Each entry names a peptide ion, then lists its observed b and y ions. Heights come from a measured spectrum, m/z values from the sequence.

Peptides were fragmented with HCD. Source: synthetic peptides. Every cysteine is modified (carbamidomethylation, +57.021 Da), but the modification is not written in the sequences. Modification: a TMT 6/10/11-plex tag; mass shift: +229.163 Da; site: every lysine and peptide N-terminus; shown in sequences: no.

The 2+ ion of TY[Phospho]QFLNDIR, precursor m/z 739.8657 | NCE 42
175.12 340 "y1"; 288.20 999 "y2"; 331.22 90 "b1"; 403.23 20 "y3"; 517.27 20 "y4"; 574.25 50 "b2"; 630.36 20 "y5"; 702.31 120 "b3"; 777.43 20 "y6"; 849.37 80 "b4"
962.46 20 "b5"; 1076.50 10 "b6"; 1191.53 30 "b7"

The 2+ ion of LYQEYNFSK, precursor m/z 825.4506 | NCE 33
343.25 999 "b1"; 376.28 470 "y1"; 463.31 509 "y2"; 506.32 589 "b2"; 610.38 320 "y3"; 634.38 360 "b3"; 724.42 460 "y4"; 763.42 529 "b4"; 887.48 430 "y5"; 926.48 280 "b5"
1016.53 350 "y6"; 1040.53 250 "b6"; 1144.58 360 "y7"; 1187.59 180 "b7"; 1274.63 90 "b8"; 1307.65 529 "y8"

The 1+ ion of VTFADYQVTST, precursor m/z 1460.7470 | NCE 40
207.10 10 "y2"; 329.24 889 "b1"; 430.29 719 "b2"; 577.35 360 "b3"; 648.39 180 "b4"; 763.42 999 "b5"; 926.48 90 "b6"; 1054.54 50 "b7"

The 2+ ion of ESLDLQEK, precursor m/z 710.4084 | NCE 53
359.21 999 "b1"; 376.28 250 "y1"; 446.24 569 "b2"; 505.32 80 "y2"; 559.33 130 "b3"; 633.38 20 "y3"; 674.36 669 "b4"; 746.46 30 "y4"; 787.44 40 "b5"; 915.50 20 "b6"

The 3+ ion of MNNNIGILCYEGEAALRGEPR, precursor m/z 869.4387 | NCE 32
175.12 120 "y1"; 272.17 999 "y2"; 361.21 50 "b1"; 435.25 100 "y8++"; 458.24 40 "y4"; 475.25 30 "b2"; 528.28 130 "y10++"; 589.30 40 "b3"; 674.34 20 "y12++"; 703.34 120 "b4"
754.35 10 "y13++"; 810.89 30 "y14++"; 816.42 90 "b5"; 873.45 160 "b6"; 895.95 60 "y16++"; 952.49 30 "y17++"; 986.53 100 "b7"; 1066.53 40 "y19++"; 1075.04 20 "b17++"; 1099.61 50 "b8"
1123.55 60 "y20++"; 1168.07 340 "b19++"; 1216.60 30 "b20++"; 1259.64 30 "b9"

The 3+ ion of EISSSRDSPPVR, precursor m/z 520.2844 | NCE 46
175.12 999 "y1"; 234.65 50 "y4++"; 274.19 30 "y2"; 359.21 340 "b1"; 371.24 170 "y3"; 445.25 60 "b6++"; 468.29 330 "y4"; 472.30 250 "b2"; 502.76 270 "b7++"; 546.28 529 "b8++"
555.32 470 "y5"; 559.33 230 "b3"; 594.81 40 "b9++"; 600.82 60 "y11++"; 643.33 60 "b10++"; 646.36 110 "b4"; 670.35 130 "y6"; 733.39 80 "b5"

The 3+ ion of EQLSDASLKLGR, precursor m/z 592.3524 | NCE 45
175.12 669 "y1"; 232.14 230 "y2"; 345.22 240 "y3"; 351.74 50 "y4++"; 359.21 799 "b1"; 408.29 50 "y5++"; 451.80 70 "y6++"; 487.27 999 "b2"; 544.83 30 "y8++"; 588.35 50 "y9++"
600.36 390 "b3"; 644.89 50 "y10++"; 687.39 180 "b4"; 708.92 60 "y11++"; 715.92 90 "b9++"; 800.97 70 "b11++"; 802.41 969 "b5"; 873.45 220 "b6"; 902.60 110 "y6"; 960.48 270 "b7"
973.64 220 "y7"; 1073.57 80 "b8"; 1088.66 100 "y8"; 1175.69 260 "y9"; 1288.78 110 "y10"; 1416.84 20 "y11"

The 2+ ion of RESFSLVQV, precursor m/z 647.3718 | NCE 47
118.09 220 "y1"; 246.14 90 "y2"; 375.21 190 "b4++"; 386.27 260 "b1"; 418.73 999 "b5++"; 475.27 230 "b6++"; 515.31 70 "b2"; 524.80 30 "b7++"; 602.35 80 "b3"; 749.41 150 "b4"
836.45 549 "b5"; 949.53 200 "b6"; 1048.60 20 "b7"

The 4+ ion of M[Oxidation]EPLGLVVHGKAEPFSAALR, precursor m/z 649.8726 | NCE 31
175.12 60 "y1"; 381.22 30 "y7++"; 504.95 370 "y12+++"; 506.25 90 "b2"; 517.31 20 "y5"; 537.98 170 "y13+++"; 545.99 40 "b11+++"; 569.67 40 "b12+++"; 571.00 90 "y14+++"; 608.69 40 "y15+++"
611.35 90 "b9++"; 612.69 250 "b13+++"; 627.70 50 "y16+++"; 639.86 20 "b10++"; 659.89 70 "y10++"; 664.38 20 "y6"; 665.40 10 "y17+++"; 688.40 779 "y11++"; 694.06 20 "b15+++"; 697.75 50 "y18+++"
716.39 50 "b4"; 740.76 20 "y19+++"; 746.75 20 "b17+++"; 756.93 999 "y12++"; 761.43 350 "y7"; 770.43 50 "b18+++"; 773.41 320 "b5"; 806.46 609 "y13++"; 808.12 20 "b19+++"; 856.00 200 "y14++"
886.49 370 "b6"; 890.47 40 "y8"; 912.54 20 "y15++"; 918.53 40 "b13++"; 941.05 110 "y16++"; 961.51 50 "y9"; 985.56 210 "b7"; 997.59 20 "y17++"; 1046.12 10 "y18++"; 1084.63 170 "b8"